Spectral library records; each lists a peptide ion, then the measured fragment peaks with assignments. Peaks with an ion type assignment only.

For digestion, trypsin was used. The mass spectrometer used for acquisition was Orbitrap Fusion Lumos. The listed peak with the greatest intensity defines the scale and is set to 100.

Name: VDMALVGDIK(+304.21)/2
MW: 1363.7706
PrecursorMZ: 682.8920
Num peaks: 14
215.10 12 b2
305.21 8 tag ion
316.17 14 int. MAL
318.11 40 int. DMA
346.14 28 b3
417.18 28 b4
431.20 21 int. DMAL
451.32 47 y1
530.26 12 b5
564.40 37 y2
679.43 16 y3
736.45 100 y4
835.52 50 y5
948.60 11 y6
Est. probability: 99%

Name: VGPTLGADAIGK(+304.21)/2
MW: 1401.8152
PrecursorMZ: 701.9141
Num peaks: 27
181.10 9 int. PT-H2O
199.11 6 int. PT
238.12 21 int. GPT-H2O
256.13 13 int. GPT
294.18 4 int. PTL-H2O
305.21 4 tag ion
312.19 4 int. PTL
315.13 5 int. GADA
337.19 15 b4-H2O
357.18 4 int. LGAD
369.21 9 int. GPTL
440.29 11 a5
450.27 9 b5-H2O
451.32 23 y1
468.28 3 b5
507.29 3 b6-H2O
508.34 100 y2
555.28 6 int. PTLGAD
578.33 3 b7-H2O
621.42 42 y3
623.87 5 y10 2+
692.46 36 y4
807.49 34 y5
878.52 17 y6
935.55 70 y7
1048.63 16 y8
1149.68 6 y9
Est. probability: 99%

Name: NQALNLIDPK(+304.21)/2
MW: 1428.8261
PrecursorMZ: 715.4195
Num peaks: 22
226.08 6 b2-NH3
228.13 4 int. LN
243.11 22 b2
297.12 5 b3-NH3
299.17 4 int. ALN
305.21 3 tag ion
314.14 26 b3
341.22 3 int. LNL
410.20 2 b4-NH3
412.25 2 int. ALNL
427.23 4 b4
451.32 15 y1
524.24 5 b5-NH3
541.27 2 b5
548.37 100 y2
637.33 3 b6-NH3
645.39 2 y3-H2O
654.36 5 b6
663.40 21 y3
776.48 10 y4
889.57 3 y5
1003.60 4 y6
Est. probability: 99%

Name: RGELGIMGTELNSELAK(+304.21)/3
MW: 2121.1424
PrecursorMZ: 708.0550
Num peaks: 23
202.08 5 int. NS
305.21 7 tag ion
449.23 6 b9-H2O 2+
451.32 78 y1
513.28 6 b5
513.75 10 b10-H2O 2+
522.36 100 y2
598.37 5 a6
626.36 23 b6
635.44 43 y3
671.33 6 b13-NH3 2+
729.41 11 a7
757.40 27 b7
764.48 9 y4
814.42 13 b8
851.52 8 y5
897.46 10 b9-H2O
915.47 12 b9
965.56 5 y6
1016.52 11 a10
1044.51 59 b10
1157.60 12 b11
1487.72 8 b14
Est. probability: 99%